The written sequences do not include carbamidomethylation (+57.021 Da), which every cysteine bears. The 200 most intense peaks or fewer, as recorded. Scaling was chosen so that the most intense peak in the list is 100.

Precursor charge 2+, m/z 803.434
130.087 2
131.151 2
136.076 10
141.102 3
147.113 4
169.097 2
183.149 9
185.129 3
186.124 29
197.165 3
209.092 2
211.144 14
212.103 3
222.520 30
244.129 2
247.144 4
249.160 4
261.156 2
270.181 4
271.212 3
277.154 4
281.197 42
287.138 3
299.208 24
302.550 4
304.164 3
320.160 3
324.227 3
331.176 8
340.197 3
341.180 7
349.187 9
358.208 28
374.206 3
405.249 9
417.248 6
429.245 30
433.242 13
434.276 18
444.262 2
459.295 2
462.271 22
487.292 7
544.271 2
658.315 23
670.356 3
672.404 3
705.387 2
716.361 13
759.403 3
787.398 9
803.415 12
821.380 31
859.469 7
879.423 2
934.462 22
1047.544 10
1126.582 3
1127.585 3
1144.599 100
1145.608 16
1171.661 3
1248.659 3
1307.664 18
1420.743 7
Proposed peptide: GKLYPIIYGGDAPNK 0.99
Modifications: none
Chemical formula: C75H116N18O21
Cleavages seen: 12 of 14
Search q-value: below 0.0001
Source protein: Cucumisin (KK1_046791, A0A151QQD5)
Location: 346-360
Protein's organism: Cajanus cajan
Precursor neutral mass: 1604.853 Da
Order not shown by the fragments: G1-K2
Fragment matches: 1144.599 = y11 | 281.197 = b3-H2O | 821.380 = y8 | 429.245 = y4 | 186.124 = b2 | 358.208 = y3 | 299.208 = b3 | 658.315 = y7 | 462.271 = b4 | 934.462 = y9 | 1307.664 = y12 | 434.276 = a4 | 1145.608 = y11 M+1 | 211.144 = internal PI | 1047.544 = y10 | 136.076 = immonium Y | 183.149 = internal PI-CO | 405.249 = internal KLY | 341.180 = y3-NH3 | 487.292 = internal LYPI | 1420.743 = y13 | 147.113 = y1 | 277.154 = internal LY | 249.160 = internal LY-CO | 324.227 = internal PII | 1126.582 = y11-H2O | 374.206 = internal LYP | 271.212 = a3 | 340.197 = y3-H2O | 672.404 = b6 | 1127.585 = y11-H2O M+1 | 1248.659 = b12 | 212.103 = internal PN | 169.097 = b2-NH3 | 444.262 = b4-H2O | 544.271 = y5 | 261.156 = y2 | 130.087 = y1-NH3 | 244.129 = y2-NH3

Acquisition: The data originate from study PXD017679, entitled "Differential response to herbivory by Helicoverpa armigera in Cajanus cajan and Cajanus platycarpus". The analysed material came from Cajanus cajan. Experimental condition: material: leaf. Enzyme used for proteolysis: trypsin. Instrument | Q Exactive HF.